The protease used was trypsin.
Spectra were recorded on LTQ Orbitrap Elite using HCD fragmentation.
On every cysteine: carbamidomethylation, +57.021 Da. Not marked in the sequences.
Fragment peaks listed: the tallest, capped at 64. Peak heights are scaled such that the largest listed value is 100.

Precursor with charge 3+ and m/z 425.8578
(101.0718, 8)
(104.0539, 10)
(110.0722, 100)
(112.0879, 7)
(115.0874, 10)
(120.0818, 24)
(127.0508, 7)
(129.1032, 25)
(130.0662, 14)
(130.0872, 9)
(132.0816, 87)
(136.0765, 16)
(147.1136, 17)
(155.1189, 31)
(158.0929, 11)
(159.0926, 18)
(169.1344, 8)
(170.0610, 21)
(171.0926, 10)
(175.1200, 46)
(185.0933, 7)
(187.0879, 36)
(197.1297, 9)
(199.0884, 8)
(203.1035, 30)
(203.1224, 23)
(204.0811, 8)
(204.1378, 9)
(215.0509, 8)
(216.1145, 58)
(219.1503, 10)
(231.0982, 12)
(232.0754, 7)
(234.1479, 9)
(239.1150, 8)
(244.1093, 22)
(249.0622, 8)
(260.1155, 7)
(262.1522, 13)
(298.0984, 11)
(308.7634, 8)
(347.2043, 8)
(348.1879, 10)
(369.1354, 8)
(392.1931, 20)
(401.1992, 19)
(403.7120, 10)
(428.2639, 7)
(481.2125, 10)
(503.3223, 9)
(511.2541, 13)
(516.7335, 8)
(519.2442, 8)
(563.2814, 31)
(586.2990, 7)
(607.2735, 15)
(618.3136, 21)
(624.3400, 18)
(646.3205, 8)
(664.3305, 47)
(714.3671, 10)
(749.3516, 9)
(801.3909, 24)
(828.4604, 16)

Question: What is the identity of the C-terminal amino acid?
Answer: Arginine [R].

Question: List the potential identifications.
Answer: GWACHTSETAR 99%

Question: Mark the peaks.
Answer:
* 110.07 = H immonium
* 112.09 = R-NH3 immonium
* 158.09 = y1-NH3
* 159.09 = W immonium
* 175.12 = y1
* 216.11 = a2
* 244.11 = b2
* 347.20 = y3
* 369.14 = int ACH
* 392.19 = y7-H2O++
* 401.20 = y7++
* 481.21 = y8++
* 516.73 = y9++
* 563.28 = y5
* 646.32 = y6-H2O
* 664.33 = y6
* 801.39 = y7

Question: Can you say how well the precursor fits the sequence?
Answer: Calculated m/z: 425.8560; error: +4.2 ppm.

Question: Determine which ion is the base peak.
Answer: The peak at m/z 110.0722 is assigned to H immonium, which represents the immonium ion of histidine.

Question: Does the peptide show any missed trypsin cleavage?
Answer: No missed sites.